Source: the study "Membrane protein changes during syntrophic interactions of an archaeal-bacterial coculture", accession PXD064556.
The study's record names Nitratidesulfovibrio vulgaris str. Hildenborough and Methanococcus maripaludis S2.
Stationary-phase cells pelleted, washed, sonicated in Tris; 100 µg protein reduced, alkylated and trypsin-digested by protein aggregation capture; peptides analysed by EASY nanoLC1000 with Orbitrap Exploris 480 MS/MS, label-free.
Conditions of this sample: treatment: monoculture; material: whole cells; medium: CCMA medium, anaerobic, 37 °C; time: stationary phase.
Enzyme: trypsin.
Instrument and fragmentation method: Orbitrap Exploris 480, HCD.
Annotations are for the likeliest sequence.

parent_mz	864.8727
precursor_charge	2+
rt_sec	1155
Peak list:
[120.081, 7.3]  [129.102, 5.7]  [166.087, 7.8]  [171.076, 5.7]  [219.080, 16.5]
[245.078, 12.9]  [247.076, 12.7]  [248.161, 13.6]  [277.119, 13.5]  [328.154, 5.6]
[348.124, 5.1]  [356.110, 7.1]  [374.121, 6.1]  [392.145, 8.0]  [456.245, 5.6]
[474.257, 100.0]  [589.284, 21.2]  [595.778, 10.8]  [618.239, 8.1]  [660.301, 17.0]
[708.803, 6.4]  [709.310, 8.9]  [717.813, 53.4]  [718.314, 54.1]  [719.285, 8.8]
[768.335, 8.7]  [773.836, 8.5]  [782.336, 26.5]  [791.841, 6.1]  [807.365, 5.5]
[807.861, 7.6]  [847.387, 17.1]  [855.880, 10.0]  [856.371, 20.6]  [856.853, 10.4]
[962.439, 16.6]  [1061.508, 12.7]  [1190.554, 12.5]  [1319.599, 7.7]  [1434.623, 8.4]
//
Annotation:
ion	m/z
immonium F	120.081
y1+	166.087
a2+	219.080
internal-ED	245.078
b2+	247.076
y2-H2O+	277.119
b3+	348.124
internal-EED-H2O	356.110
internal-EED	374.121
y3-H2O+	392.145
b10++	595.778
b11++	660.301
b12-H2O++	708.803
b12-H2O++ M+1	709.310
b12++	717.813
b12++ M+1	718.314
b13++	782.336
y13++	807.365
y13++ M+1	807.861
b8+	962.439
b9+	1061.508
b10+	1190.554
b11+	1319.599
b12+	1434.623
Interpretation: DMTSKRQDVEEDEF, very high, 99%
Mass error: +0.0 ppm | Bond coverage: 9 of 13 | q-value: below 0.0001 | Protein match: Conserved hypothetical archaeal protein (MMP1721, Q6LWI8) | Species: Methanococcus maripaludis | Residues whose order the peaks leave open: S4-D8